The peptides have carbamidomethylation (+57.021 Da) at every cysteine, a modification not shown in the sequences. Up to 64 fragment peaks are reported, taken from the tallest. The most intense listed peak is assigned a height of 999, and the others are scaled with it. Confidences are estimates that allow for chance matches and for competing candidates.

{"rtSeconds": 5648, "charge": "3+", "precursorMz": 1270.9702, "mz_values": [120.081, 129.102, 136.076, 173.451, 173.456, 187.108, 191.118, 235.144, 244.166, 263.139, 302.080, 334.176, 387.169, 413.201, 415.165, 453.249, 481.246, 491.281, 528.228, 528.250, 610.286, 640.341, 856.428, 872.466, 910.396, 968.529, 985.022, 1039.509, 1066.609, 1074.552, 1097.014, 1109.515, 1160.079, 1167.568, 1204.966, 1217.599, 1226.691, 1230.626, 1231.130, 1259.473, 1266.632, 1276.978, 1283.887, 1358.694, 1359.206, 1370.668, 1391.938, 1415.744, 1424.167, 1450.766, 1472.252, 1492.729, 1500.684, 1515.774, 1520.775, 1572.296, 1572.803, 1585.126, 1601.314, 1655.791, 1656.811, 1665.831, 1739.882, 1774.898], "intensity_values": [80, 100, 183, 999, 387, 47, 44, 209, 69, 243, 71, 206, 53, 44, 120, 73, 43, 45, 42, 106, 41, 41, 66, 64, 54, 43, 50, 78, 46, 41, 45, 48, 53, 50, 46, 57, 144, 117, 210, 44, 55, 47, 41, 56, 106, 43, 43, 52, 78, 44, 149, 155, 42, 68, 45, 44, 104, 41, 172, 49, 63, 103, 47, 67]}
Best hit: YVAFEGGGEALTALLGN[+0.9840]HIQIYPGDIAEFSGQLSSGK - 0.55; else YVAFEGGGEALTALLGNHIQ[+0.9840]IYPGDIAEFSGQLSSGK - 0.20
Too few site-determining ions to place the modification firmly.
Fragment ions, taking the likeliest candidate: y(5) at 491.281; y(10) at 1039.509; y(15) at 1492.729; y(16) at 1655.791; y(26)++ at 1359.206; y(27)++ at 1415.744; y(29)++ at 1515.774; y(31)++ at 1572.803; y(32)++ at 1601.314; y(33)++ at 1665.831; y(35)++ at 1774.898; b(2) at 263.139; b(3) at 334.176; b(4) at 481.246; b(5) at 610.286; b(9) at 910.396; b(22)++ at 1160.079; y(1)-H2O at 129.102; y(2)-NH3 at 187.108; y(33)-H2O++ at 1656.811; a(2) at 235.144; a(4) at 453.249; F immonium at 120.081; Y immonium at 136.076

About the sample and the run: Organisms in this study: Sulfurospirillum multivorans and Sulfurospirillum cavolei NBRC 109482. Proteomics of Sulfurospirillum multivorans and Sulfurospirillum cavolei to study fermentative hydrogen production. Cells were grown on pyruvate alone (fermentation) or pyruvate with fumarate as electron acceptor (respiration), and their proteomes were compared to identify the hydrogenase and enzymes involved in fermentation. Sample details: material: cells; extract: crude extract, short SDS gel cleanup. Protease used: trypsin. How were the spectra acquired? On Orbitrap Fusion, using HCD.